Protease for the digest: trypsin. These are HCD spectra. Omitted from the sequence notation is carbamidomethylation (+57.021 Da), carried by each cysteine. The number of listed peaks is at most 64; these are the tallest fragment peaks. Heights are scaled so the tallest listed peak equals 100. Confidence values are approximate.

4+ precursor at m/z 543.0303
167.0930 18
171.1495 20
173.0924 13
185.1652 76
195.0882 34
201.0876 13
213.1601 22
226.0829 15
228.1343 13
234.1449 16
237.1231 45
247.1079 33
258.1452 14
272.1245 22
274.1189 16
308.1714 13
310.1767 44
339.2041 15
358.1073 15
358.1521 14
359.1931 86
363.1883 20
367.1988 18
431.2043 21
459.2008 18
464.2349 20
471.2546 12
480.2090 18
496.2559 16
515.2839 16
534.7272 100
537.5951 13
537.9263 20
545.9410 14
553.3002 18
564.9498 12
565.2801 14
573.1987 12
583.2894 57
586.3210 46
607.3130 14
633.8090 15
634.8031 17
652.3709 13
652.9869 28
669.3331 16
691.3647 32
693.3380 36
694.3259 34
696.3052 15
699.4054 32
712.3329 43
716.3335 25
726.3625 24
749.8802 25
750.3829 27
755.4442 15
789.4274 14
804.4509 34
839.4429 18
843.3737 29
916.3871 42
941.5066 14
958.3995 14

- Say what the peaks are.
  363.1883: y3 +SEK
464.2349: y4 +T
691.3647: y6 +NI
804.4509: y7 +L
941.5066: y8 +H
471.2546: y8++
607.3130: y11++ +GNT
693.3380: y13++ +GD
749.8802: y14++ +L
545.9410: y15+++ +H
564.9498: y16+++ +G
652.9869: y18+++ +TY
213.1601: b2 +IV
258.1452: y2-H2O
173.0924: y3-H2O++
185.1652: a2
308.1714: internal GHL
358.1521: internal YGH
459.2008: internal TYGH
565.2801: y16+++ isotope
750.3829: y14++ isotope

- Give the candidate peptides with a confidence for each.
  IVTYGHLGDGNTHLNITSEK
Conf.: near certain
Other possibilities: none

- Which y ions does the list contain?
  y3, y4, y6, y7, y8, y11, y13, y14, y15, y16 and y18.